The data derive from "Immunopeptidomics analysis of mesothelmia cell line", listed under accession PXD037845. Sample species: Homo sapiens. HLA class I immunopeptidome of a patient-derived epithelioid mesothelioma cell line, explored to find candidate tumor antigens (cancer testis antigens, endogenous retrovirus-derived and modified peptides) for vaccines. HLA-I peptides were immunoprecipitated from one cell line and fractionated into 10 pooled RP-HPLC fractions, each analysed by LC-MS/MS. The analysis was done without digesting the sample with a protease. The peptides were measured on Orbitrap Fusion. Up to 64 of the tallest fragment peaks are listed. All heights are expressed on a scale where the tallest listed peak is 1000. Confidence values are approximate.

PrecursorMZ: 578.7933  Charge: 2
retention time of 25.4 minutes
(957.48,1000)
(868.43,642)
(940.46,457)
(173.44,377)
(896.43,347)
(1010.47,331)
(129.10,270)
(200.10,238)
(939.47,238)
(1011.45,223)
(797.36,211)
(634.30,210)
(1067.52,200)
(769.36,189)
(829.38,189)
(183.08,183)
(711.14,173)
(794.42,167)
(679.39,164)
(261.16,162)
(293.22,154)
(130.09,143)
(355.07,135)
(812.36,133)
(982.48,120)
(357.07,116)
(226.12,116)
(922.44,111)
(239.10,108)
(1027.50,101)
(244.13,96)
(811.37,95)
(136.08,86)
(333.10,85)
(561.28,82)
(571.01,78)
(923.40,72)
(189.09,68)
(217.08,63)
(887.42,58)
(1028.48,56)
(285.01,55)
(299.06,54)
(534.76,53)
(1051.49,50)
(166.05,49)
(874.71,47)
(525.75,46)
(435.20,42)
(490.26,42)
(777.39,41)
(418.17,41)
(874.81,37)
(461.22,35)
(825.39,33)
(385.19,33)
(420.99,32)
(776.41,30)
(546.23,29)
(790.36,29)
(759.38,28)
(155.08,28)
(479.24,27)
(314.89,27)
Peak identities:
261.16  y2
679.39  y5
794.42  y6
957.48  y7
479.24  y7^2
200.10  b2
634.30  b5
797.36  b6
896.43  b7
1010.47  b8
129.10  y1-H2O
130.09  y1-NH3
244.13  y2-NH3
776.41  y6-H2O
777.39  y6-NH3
939.47  y7-H2O
940.46  y7-NH3
534.76  y8-NH3^2
183.08  b2-NH3
868.43  a7
982.48  a8
435.20  int(YDR)
136.08  immonium Y
Candidate sequences:
#1 AQYDRYVNK (0.99)
Molecular formula: C51H77N15O16
Precursor mass error: +4.1 ppm
Bond coverage: 7 of 8
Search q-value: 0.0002
Neutral mass: 1155.572 Da
Order not fixed by the main ion series: A1-Q2